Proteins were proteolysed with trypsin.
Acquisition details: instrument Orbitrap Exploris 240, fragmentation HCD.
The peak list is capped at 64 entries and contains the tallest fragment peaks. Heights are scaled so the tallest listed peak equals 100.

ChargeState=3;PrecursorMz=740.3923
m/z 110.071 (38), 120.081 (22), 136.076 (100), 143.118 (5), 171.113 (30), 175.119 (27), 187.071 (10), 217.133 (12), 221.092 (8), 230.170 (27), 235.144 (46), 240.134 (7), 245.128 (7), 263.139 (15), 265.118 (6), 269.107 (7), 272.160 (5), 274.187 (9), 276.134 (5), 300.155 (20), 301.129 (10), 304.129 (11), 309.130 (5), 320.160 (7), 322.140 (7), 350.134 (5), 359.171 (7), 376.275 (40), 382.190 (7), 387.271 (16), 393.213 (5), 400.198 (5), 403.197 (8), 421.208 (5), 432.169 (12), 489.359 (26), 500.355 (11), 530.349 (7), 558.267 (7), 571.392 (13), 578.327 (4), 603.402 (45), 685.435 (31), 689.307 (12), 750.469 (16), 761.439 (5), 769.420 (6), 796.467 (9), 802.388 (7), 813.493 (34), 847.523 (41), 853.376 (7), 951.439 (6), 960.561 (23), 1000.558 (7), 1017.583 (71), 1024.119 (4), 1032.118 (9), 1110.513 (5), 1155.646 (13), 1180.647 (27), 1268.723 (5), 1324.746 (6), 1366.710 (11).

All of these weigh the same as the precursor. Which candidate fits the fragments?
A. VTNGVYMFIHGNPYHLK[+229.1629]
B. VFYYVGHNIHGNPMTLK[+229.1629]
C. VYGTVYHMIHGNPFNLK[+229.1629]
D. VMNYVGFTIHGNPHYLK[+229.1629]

Answer: C

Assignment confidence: 0.99
Assignments: y(1) 376.275, y(2) 489.359, y(3) 603.402, y(4) 750.469, y(5) 847.523, y(8) 1155.646, y(8)^2+ 578.327, y(9) 1268.723, b(2) 263.139, b(3) 320.160, b(4) 421.208, b(8) 951.439, b(2)-H2O 245.128, b(4)-H2O 403.197, b(7)-H2O 802.388, a(2) 235.144, a(4) 393.213, internal YG 221.092, internal HM 269.107, internal YH 301.129, internal YGT-H2O 304.129, internal HGN 309.130, internal YGT 322.140, internal NPF 359.171, internal HMI 382.190, internal VYH 400.198, internal YHM 432.169, immonium H 110.071, immonium F 120.081, immonium Y 136.076, tag ion 230.170